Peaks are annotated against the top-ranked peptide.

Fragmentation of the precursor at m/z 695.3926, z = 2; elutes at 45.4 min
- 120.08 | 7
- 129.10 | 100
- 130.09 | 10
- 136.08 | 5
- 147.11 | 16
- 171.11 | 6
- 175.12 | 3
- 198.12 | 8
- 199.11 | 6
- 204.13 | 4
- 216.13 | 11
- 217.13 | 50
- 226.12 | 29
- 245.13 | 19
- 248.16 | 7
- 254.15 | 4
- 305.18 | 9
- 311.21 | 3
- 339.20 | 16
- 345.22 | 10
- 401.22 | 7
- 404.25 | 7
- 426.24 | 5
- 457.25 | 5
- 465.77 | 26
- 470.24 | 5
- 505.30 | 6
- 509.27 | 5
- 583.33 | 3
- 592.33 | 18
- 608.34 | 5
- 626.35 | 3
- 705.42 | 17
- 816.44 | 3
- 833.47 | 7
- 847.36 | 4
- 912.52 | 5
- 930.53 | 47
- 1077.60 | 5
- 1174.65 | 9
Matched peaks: y(1)+ +K 147.11, y(2)+ +T 248.16, y(3)+ +G 305.18, y(4)+ +V 404.25, y(5)+ +T 505.30, y(6)+ +S 592.33, y(7)+ +I 705.42, y(8)+ +Q 833.47, y(9)+ +P 930.53, y(9)++ 465.77, y(10)+ +F 1077.60, y(11)+ +P 1174.65, b(2)+ +SK 216.13, y(1)-H2O+ 129.10, y(1)-NH3+ 130.09, y(8)-NH3+ 816.44, y(9)-H2O+ 912.52, y(9)-NH3++ 457.25, b(2)-H2O+ 198.12, b(2)-NH3+ 199.11, PF-CO internal 217.13, PQ internal 226.12, PF internal 245.13, PQI internal 339.20, PQIS internal 426.24, PFPQ internal 470.24, PFPQI internal 583.33, PQISTV internal 626.35, imm. F 120.08
Sequences that fit:
  SKPFPQISTVGTK	0.99
Modifications: none | Bond coverage: 11 of 12 | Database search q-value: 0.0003 | From protein: Precorrin-8X methylmutase (cobH, Q73K10) | Residues: 174-186 | Protein's organism: Treponema denticola | Measured neutral mass: 1388.771 Da

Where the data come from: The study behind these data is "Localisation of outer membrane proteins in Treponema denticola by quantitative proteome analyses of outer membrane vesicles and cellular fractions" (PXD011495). The analysed material came from Treponema denticola ATCC 35405. Sample details: strain: ATCC 35405. Digestion of the proteins employed trypsin. Instrument: Q Exactive, HCD.